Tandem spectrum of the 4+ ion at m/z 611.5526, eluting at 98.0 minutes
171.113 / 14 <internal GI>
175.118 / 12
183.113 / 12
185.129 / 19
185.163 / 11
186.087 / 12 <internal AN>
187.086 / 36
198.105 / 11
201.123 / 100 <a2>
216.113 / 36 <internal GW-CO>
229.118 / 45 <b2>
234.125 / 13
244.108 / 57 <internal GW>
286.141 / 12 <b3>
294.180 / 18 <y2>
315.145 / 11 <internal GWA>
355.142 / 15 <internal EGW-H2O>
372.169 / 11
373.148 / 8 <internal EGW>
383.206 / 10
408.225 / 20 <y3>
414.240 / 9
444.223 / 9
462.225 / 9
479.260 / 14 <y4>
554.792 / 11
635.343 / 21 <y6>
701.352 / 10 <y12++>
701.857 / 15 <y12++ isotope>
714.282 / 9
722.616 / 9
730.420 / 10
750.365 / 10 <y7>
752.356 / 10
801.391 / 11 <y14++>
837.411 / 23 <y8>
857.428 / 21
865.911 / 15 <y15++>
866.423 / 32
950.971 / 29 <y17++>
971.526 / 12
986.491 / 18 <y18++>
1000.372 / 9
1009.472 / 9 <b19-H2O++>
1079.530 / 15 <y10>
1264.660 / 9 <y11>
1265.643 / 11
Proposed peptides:
  VEGWAGIEEAHK(cam)EISDGVANFK - 65%
  VEGWAGIEEAH(cam)KEISDGVANFK - 10%
  something else - 25%
The doubt is over which residue is modified.
Observed mass: 2442.181 Da

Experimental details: The sample comes from Cupriavidus metallidurans CH34. Sample conditions: medium: Tris-buffered mineral salt medium with sodium gluconate. Proteins were digested with trypsin. Mass spectrometer Orbitrap Exploris 480, fragmentation HCD.